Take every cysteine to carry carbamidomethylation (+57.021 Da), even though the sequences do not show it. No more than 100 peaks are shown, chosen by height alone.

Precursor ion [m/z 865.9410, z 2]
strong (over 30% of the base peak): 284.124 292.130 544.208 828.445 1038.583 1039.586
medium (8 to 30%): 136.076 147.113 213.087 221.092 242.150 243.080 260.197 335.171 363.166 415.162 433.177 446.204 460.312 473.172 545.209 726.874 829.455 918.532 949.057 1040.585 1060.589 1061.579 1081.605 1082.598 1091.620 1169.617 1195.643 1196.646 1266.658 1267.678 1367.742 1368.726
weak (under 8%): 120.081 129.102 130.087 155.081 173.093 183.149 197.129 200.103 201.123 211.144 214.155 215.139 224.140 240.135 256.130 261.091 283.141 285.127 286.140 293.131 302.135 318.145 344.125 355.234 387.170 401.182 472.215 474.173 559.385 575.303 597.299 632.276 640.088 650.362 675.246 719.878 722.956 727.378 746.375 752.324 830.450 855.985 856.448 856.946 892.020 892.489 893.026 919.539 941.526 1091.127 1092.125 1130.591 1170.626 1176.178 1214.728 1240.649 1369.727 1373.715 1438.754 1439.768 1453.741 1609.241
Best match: YGAATANYMEVVSLLK as its M+1 isotope 85%; else something unlisted 15%
Elemental formula: C78H124N18O24S
Monoisotopic mass: 1728.8757 Da
From protein: Glycerol-3-phosphate dehydrogenase, mitochondrial (Gpd2, Q64521)
Location: 239-254
Assignments: 129.102 [y1-H2O], 130.087 [y1-NH3], 136.076 [Imm-Y], 147.113 [y1], 200.103 [internal GAA], 221.092 [b2], 260.197 [y2], 292.130 [b3], 293.131 [b3 isotope], 335.171 [a4], 363.166 [b4], 446.204 [b5-H2O], 460.312 [y4], 559.385 [y5], 632.276 [b7-NH3], 719.878 [y13^2], 856.448 [precursor-H2O^2], 856.946 [precursor-H2O^2 isotope], 918.532 [y8], 919.539 [y8 isotope], 1081.605 [y9], 1195.643 [y10], 1196.646 [y10 isotope], 1266.658 [y11], 1367.742 [y12], 1438.754 [y13], 1439.768 [y13 isotope]

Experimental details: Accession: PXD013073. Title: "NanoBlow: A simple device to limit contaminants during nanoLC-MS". The sample was prepared from Mus musculus. The sample: material: brain tryptic digest; dose: 100 ng peptide injected. The digesting enzyme was trypsin. Instrument used: Q Exactive. Fragmentation used: HCD.